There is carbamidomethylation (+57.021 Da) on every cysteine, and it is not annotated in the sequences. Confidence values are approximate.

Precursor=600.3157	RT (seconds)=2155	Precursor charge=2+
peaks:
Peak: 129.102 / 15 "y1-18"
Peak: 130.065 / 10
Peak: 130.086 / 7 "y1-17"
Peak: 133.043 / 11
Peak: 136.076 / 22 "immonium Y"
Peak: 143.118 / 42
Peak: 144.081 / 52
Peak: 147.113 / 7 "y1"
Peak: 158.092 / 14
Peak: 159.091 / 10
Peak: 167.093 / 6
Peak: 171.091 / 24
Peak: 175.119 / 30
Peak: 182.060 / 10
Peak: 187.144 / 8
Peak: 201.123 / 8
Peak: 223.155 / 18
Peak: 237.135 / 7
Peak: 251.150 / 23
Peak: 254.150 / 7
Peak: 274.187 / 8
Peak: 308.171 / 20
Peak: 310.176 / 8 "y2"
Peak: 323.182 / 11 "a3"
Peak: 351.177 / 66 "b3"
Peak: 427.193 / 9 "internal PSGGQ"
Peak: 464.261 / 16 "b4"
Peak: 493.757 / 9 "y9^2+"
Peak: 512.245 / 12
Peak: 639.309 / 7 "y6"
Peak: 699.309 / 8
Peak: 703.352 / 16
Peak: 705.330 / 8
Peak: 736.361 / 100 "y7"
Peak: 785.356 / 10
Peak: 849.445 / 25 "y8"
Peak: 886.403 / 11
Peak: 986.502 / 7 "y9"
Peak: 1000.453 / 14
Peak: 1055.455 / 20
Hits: {"[Carbamyl]-AVHLPSGGQYK": "85%", "anything else": "15%"}
PTMs: carbamylation on the N-terminus
Theoretical neutral mass: 1198.6095 Da
Precursor mass error: +6.1 ppm
Bond coverage: 6 of 10
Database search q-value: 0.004
Protein's organism: Homo sapiens
Precursor neutral mass: 1198.617 Da

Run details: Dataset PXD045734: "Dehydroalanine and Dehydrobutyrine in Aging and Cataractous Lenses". The sample material stems from Homo sapiens. The sample: material: lens fiber cells; extract: urea-insoluble fraction; lens region: outer nucleus. The digestion used trypsin. Instrument = Q Exactive; fragmentation = HCD.